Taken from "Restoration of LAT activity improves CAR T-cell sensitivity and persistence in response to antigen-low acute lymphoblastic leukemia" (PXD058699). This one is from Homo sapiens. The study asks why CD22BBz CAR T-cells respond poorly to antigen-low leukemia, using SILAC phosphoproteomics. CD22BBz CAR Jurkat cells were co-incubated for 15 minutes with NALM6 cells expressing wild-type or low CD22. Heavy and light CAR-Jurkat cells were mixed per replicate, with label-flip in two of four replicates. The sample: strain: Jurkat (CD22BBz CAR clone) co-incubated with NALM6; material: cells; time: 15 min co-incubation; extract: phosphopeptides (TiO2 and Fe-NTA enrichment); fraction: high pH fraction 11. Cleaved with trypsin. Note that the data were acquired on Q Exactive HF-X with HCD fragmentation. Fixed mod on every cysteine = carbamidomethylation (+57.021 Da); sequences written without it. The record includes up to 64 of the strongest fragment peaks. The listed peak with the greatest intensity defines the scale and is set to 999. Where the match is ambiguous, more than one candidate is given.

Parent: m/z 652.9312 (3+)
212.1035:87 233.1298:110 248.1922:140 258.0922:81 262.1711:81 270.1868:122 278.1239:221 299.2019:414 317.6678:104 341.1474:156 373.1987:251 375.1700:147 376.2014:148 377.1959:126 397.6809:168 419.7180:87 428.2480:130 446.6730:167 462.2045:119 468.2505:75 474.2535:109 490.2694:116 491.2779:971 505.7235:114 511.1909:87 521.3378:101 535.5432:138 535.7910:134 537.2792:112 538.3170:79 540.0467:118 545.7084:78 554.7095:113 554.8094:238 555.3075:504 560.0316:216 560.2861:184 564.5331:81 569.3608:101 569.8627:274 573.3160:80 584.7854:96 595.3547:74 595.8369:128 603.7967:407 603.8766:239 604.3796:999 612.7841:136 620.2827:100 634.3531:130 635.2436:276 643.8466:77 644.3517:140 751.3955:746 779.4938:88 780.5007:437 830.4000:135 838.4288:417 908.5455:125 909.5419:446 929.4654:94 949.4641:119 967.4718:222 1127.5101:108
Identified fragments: 262.17 (y2-H2O), 270.19 (b2), 341.15 (int PNE), 375.17 (int YPN), 376.20 (y6++), 377.20 (y3-NH3), 419.72 (y7++), 446.67 (b7-H3PO4++), 468.25 (b4-H3PO4), 474.25 (y4-NH3), 491.28 (y4), 511.19 (b8-H3PO4++), 554.71 (b9-H3PO4++), 612.78 (y10++), 751.40 (y6), 838.43 (y7), 949.46 (y8-H2O), 967.47 (y8), 1127.51 (y9)
ID: HK[+4.0251]S[+79.9663]ES[+79.9663]PCESPYPNEK[+4.0251] (99%)
PTMs: a SILAC label on K2, phosphorylation on S3, phosphorylation on S5 and a SILAC label on K15
Calculated mass: 1955.7613 Da
Explained intensity: 33%
Backbone bonds with an ion: 7 of 14
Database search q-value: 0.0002